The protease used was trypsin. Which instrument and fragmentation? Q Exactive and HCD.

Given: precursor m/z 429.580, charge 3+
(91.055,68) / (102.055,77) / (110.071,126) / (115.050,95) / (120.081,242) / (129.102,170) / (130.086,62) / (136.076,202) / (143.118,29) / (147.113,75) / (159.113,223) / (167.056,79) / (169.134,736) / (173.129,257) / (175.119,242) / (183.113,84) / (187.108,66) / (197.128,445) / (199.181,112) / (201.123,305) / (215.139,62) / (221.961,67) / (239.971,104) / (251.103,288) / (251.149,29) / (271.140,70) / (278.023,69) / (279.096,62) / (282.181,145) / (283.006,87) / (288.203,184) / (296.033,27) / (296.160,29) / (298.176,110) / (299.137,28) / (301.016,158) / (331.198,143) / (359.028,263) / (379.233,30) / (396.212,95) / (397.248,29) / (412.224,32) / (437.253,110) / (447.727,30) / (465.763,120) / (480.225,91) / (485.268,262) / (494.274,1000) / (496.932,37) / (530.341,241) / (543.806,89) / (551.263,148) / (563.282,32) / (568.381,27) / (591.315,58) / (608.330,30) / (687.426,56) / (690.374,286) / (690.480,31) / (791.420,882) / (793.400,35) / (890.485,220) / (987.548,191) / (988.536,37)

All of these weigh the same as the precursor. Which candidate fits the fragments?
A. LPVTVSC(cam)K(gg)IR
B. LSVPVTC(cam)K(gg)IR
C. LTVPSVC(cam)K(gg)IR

Candidate B.

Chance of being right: 99%
Labelled peaks: internal-SV-CO 159.113; internal-VP-CO 169.134; a2 173.129; y1 175.119; b2-H2O 183.113; internal-SV 187.108; internal-VP 197.128; b2 201.123; b3-H2O 282.181; y2 288.203; internal-PVT 298.176; b4-H2O 379.233; y5 2+ 396.212; b4 397.248; y7-H2O 2+ 485.268; y7 2+ 494.274; y3 530.341; y8 2+ 543.806; y4 690.374; y5 791.420; y6 890.485; y7 987.548